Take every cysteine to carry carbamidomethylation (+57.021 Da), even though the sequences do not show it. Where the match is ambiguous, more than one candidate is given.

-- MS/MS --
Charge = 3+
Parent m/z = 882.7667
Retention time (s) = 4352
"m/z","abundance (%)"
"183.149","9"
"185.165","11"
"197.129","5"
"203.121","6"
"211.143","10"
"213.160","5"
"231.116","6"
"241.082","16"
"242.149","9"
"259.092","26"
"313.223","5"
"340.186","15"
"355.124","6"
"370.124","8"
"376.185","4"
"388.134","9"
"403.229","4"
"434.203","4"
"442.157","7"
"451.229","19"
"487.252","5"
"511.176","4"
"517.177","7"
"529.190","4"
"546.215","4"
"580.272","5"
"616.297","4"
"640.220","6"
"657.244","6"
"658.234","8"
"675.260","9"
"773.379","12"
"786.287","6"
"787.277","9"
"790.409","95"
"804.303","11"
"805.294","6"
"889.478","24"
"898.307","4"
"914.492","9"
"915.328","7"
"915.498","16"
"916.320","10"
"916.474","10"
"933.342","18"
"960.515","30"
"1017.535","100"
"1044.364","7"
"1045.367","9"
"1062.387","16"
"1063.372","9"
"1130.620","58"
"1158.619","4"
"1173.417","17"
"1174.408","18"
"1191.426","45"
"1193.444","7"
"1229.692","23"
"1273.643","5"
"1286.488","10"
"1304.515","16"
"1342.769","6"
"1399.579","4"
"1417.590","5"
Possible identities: {"QENSSEEEEELLVIGAVPLEFER": 0.99}
Modifications: none; Chemical formula: C114H180N28O44; Precursor mass error: +2.8 ppm; Intensity explained: 87%; Bonds covered: 15 of 22; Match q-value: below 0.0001; Order taken from the database: Q1-S5, P18-L19, F21-R23
Labelled peaks:
internal PL-CO: 183.149
internal LV-CO: 185.165
internal VP: 197.129
internal PL: 211.143
internal LV: 213.160
b(2)-NH3: 241.082
internal IGA: 242.149
internal EE: 259.092
internal PLE: 340.186
b(3)-NH3: 355.124
internal EEE-H2O: 370.124
internal EEE: 388.134
y(3)-NH3: 434.203
b(4)-NH3: 442.157
y(3): 451.229
internal PLEF: 487.252
internal EEEE: 517.177
b(5)-NH3: 529.190
b(5): 546.215
y(4): 580.272
internal PLEFE: 616.297
b(6)-H2O: 657.244
b(6)-NH3: 658.234
b(6): 675.260
y(6)-NH3: 773.379
b(7)-H2O: 786.287
b(7)-NH3: 787.277
y(6): 790.409
b(7): 804.303
y(7): 889.478
b(8)-H2O: 915.328
b(8)-NH3: 916.320
b(8): 933.342
y(8): 960.515
y(9): 1017.535
b(9)-H2O: 1044.364
b(9)-NH3: 1045.367
b(9): 1062.387
y(10): 1130.620
b(10)-H2O: 1173.417
b(10)-NH3: 1174.408
b(10): 1191.426
y(11): 1229.692
b(11): 1304.515
y(12): 1342.769
b(12)-H2O: 1399.579
b(12): 1417.590

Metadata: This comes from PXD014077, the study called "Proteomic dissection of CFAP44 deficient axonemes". Sample species: Leishmania mexicana MHOM/GT/2001/U1103. Sample details: strain: MHOM/GT/2001/U1103 Cas9 T7; material: flagellar skeletons (axonemes) of promastigotes; genotype: parental (Cas9 T7); extract: detergent- and salt-insoluble flagellar skeleton fraction. Cleavage enzyme: trypsin. The fragmentation method was HCD, and the measurements were made on Q Exactive.